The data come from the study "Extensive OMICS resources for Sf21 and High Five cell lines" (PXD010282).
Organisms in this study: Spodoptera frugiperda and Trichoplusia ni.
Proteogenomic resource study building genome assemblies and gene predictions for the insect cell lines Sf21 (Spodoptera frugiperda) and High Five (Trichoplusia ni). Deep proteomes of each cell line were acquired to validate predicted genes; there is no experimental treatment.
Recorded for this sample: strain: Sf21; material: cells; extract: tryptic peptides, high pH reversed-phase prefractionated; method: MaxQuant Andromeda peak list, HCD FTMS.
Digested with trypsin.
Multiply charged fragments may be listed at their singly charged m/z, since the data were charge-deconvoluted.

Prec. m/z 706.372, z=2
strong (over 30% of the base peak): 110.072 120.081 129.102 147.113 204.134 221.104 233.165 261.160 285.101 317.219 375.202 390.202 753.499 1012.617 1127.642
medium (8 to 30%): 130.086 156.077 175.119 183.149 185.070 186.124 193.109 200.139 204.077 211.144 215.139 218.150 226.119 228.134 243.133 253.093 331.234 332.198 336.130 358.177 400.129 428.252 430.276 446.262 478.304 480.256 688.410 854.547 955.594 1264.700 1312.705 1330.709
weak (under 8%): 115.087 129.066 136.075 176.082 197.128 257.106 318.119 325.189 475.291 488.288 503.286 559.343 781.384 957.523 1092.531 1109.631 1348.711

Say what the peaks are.
175.119 -> y(1) | 430.276 -> y(4) | 753.499 -> y(7) | 854.547 -> y(8) | 955.594 -> y(9) | 478.304 -> y(9)++ | 1012.617 -> y(10) | 1127.642 -> y(11) | 1264.700 -> y(12) | 285.101 -> b(2) | 400.129 -> b(3) | 1109.631 -> y(11)-H2O | 221.104 -> b(2)-CH4SO | 336.130 -> b(3)-CH4SO | 257.106 -> a(2) | 110.072 -> imm. H

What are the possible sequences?
M(ox)HDGTTPLILAAR, probability 99%

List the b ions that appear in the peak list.
b2 and b3.

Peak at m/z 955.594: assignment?
The peak at m/z 955.594 is y(9): the last 9 residues (TTPLILAAR), charge 1+.

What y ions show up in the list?
y1, y4, y7, y8, y9, y10, y11 and y12.

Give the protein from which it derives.
Neurogenic locus Notch protein isoform X1 (LOC118262320, A0A9R0DVQ9, Spodoptera frugiperda), residues 2028 to 2040; it is shared, with other genes numbering 2.